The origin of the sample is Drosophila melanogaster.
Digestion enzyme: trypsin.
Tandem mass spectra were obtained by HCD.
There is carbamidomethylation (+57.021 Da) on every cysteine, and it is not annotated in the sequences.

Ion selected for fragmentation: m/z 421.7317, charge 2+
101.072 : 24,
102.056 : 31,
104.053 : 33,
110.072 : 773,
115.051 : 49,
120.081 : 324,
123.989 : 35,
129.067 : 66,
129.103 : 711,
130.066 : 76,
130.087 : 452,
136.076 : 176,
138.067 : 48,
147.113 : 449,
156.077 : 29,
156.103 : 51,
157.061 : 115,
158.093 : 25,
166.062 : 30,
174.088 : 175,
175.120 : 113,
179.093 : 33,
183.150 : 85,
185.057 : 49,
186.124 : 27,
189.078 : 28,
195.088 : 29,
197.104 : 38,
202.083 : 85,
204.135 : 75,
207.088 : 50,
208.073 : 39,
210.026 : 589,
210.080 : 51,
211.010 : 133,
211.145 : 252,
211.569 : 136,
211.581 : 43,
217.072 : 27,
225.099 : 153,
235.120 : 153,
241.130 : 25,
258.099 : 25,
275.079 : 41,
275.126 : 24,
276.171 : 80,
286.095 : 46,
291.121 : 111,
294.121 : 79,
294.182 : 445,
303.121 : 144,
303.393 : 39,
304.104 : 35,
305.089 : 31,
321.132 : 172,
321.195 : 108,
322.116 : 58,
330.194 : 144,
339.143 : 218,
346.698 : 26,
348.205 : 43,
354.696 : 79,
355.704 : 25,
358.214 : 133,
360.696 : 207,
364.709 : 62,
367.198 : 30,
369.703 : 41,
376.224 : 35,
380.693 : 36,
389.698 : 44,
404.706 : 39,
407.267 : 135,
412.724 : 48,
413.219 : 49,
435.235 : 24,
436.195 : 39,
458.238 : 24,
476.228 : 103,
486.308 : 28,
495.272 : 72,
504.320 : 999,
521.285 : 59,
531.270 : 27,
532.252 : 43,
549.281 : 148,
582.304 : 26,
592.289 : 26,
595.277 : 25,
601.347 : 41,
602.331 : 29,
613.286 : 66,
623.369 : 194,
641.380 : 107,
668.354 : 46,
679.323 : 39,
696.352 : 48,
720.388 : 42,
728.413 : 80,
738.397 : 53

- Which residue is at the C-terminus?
  K, lysine.

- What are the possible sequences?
  NSHPLFK 99%

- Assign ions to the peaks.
  147.113 (y1 +K), 294.182 (y2 +F), 407.267 (y3 +L), 504.320 (y4 +P), 641.380 (y5 +H), 321.195 (y5++), 728.413 (y6 +S), 364.709 (y6++), 202.083 (b2 +NS), 339.143 (b3 +H), 436.195 (b4 +P), 549.281 (b5 +L), 696.352 (b6 +F), 129.103 (y1-H2O), 130.087 (y1-NH3), 276.171 (y2-H2O), 486.308 (y4-H2O), 355.704 (y6-H2O++), 185.057 (b2-NH3), 321.132 (b3-H2O), 322.116 (b3-NH3), 531.270 (b5-H2O), 532.252 (b5-NH3), 679.323 (b6-NH3), 174.088 (a2), 521.285 (a5), 668.354 (a6), 412.724 (prec-H2O++), 413.219 (prec-NH3++), 183.150 (internal-PL-CO), 197.104 (internal-SH-CO), 207.088 (internal-SH-H2O), 211.145 (internal-PL), 225.099 (internal-SH), 235.120 (internal-HP), 348.205 (internal-HPL), 358.214 (internal-PLF), 435.235 (internal-SHPL), 495.272 (internal-HPLF), 110.072 (H immonium), 120.081 (F immonium)